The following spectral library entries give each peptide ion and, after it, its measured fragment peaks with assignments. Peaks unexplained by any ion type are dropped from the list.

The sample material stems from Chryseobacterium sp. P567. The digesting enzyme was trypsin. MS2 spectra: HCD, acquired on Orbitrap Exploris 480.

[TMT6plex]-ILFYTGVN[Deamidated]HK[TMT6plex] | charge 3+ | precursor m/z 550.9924
{110.07, 71} (Imm-H);
{120.08, 46} (Imm-F);
{136.08, 100} (Imm-Y);
{159.08, 4} (internal TG);
{225.10, 9} (internal N[Deamidated]H-CO);
{230.17, 73} (tag ion);
{253.09, 10} (internal N[Deamidated]H);
{257.17, 56} (y2++);
{314.68, 24} (y3++);
{315.26, 17} (a1+);
{343.25, 37} (b1+);
{364.22, 5} (y4++);
{376.28, 91} (y1+);
{392.73, 10} (y5++);
{428.34, 3} (a2+);
{443.25, 5} (y6++);
{456.34, 68} (b2+);
{513.33, 78} (y2+);
{544.99, 3} (prec-H2O+++);
{575.41, 9} (a3+);
{603.41, 98} (b3+);
{610.35, 4} (y3-H2O+);
{628.36, 47} (y3+);
{727.43, 6} (y4+);
{738.48, 9} (a4+);
{766.47, 33} (b4+);
{784.45, 16} (y5+);
{867.51, 13} (b5+);
{885.50, 10} (y6+);
{906.53, 7} (b6-H2O+);
{924.54, 31} (b6+);
{1023.60, 5} (b7+);
{1138.63, 9} (b8+);
{1139.64, 12} (b8+ iso1)
P(correct): 0.99

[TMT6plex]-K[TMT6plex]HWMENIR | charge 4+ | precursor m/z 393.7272
{110.07, 41} (Imm-H);
{112.09, 4} (Imm-R-NH3);
{158.09, 6} (y1-NH3+);
{159.09, 93} (Imm-W);
{175.12, 24} (y1+);
{230.17, 41} (tag ion);
{271.18, 4} (y2-NH3+);
{288.20, 7} (y2+);
{294.22, 21} (b1++);
{304.19, 8} (b3+++);
{362.75, 100} (b2++);
{385.22, 5} (y3-NH3+);
{402.25, 18} (y3+);
{455.79, 21} (b3++);
{513.28, 8} (y4-H2O+);
{521.31, 3} (b4++);
{531.29, 33} (y4+);
{587.43, 9} (b1+);
{662.33, 26} (y5+)
P(correct): 0.99

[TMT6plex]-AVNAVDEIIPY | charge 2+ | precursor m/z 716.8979
{136.08, 5} (Imm-Y);
{182.08, 2} (y1+);
{183.15, 2} (internal IP-CO);
{211.14, 2} (internal IP);
{215.10, 3} (internal VD);
{230.17, 15} (tag ion);
{245.08, 11} (internal DE);
{273.21, 2} (a1+);
{279.13, 94} (y2+);
{286.14, 1} (internal AVD);
{301.21, 6} (b1+);
{372.28, 2} (a2+);
{392.22, 3} (y3+);
{400.28, 8} (b2+);
{514.32, 12} (b3+);
{557.36, 4} (a4+);
{585.36, 31} (b4+);
{656.43, 3} (a5+);
{684.42, 24} (b5+);
{799.45, 43} (b6+);
{900.50, 11} (a7+);
{911.46, 2} (b7-NH3+);
{928.49, 100} (b7+);
{1013.58, 9} (a8+);
{1041.58, 36} (b8+);
{1126.67, 2} (a9+);
{1154.66, 7} (b9+)
P(correct): 0.99

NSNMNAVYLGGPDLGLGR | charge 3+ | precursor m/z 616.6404
{136.08, 100} (Imm-Y);
{175.12, 12} (y1+);
{270.11, 9} (internal GPD);
{316.12, 6} (b3+);
{364.21, 13} (y7++);
{402.25, 37} (y4+);
{447.17, 6} (b4+);
{515.33, 49} (y5+);
{630.36, 20} (y6+);
{632.25, 19} (b6+);
{714.29, 11} (b7-NH3+);
{727.41, 21} (y7+);
{731.31, 9} (b7+);
{784.43, 20} (y8+);
{841.45, 86} (y9+);
{954.54, 18} (y10+);
{1117.60, 16} (y11+)
P(correct): 0.99